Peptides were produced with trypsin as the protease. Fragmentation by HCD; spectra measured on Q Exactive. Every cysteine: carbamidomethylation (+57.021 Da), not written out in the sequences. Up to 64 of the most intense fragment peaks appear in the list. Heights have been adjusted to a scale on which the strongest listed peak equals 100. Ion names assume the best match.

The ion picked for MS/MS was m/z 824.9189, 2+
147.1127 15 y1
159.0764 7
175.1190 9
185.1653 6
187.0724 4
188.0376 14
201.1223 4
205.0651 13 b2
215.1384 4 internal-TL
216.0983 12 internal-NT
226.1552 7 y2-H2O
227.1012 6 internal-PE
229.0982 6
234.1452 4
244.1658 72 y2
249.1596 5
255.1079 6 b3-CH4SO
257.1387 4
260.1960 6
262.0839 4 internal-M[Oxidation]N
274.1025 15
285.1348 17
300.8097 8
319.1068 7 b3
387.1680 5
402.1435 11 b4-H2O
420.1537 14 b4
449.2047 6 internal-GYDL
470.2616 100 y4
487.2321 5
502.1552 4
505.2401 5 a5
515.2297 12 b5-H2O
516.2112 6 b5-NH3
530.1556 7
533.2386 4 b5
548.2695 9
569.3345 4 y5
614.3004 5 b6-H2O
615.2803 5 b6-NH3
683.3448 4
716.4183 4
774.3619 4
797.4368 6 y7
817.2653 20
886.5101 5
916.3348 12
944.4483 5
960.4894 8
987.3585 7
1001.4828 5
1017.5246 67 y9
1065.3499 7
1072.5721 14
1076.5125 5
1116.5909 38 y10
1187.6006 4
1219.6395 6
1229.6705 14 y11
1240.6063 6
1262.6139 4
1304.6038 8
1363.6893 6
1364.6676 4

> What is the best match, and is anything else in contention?
GM[Oxidation]NTLVGYDLVPEPK
ID confidence: 99%